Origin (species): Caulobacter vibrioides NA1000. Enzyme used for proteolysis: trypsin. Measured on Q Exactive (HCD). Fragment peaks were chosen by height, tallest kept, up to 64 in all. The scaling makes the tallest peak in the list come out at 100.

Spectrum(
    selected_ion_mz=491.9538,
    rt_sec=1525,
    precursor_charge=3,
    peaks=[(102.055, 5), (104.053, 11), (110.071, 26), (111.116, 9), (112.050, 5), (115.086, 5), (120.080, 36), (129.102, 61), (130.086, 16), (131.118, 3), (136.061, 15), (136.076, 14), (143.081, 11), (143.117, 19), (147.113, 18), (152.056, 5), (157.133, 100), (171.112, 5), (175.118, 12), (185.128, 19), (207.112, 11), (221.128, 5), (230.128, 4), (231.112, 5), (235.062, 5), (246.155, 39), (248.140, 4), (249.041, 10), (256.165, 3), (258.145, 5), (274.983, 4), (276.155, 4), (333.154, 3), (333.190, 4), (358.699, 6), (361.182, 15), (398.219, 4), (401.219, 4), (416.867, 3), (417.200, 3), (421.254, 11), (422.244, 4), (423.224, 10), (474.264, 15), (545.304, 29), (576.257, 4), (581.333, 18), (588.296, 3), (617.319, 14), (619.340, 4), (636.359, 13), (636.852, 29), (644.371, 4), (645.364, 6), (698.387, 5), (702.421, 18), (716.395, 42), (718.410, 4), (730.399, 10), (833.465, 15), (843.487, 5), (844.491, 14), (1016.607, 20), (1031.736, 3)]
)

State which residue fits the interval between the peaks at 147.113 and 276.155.
They sit 129.042 apart, and that matches glutamate (E) (residue mass 129.043).

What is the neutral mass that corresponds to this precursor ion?
Neutral mass: 1472.840 Da; formula: (m/z − 1.00728) × 3.

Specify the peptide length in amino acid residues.
It has 13 residues.

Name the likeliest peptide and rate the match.
- ALQFGIKPPVFEK | 99%

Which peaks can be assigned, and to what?
147.113 y1, 276.155 y2, 423.224 y3, 619.340 y5, 716.395 y6, 358.699 y6^2+, 844.491 y7, 581.333 y10^2+, 645.364 y11^2+, 185.128 b2, 129.102 y1-H2O, 130.086 y1-NH3, 258.145 y2-H2O, 698.387 y6-H2O, 636.359 y11-H2O^2+, 636.852 y11-NH3^2+, 157.133 a2, 143.117 int GI-CO, 171.112 int GI, 333.154 int QFG, 102.055 immonium E, 120.080 immonium F

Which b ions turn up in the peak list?
b2.

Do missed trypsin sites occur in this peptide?
No site was missed.

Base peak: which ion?
mz=157.133; ion=a2; description=the first 2 residues (AL), charge 1+, minus CO

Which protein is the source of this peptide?
Lon protease (lon, B8GX12), residues 644 to 656.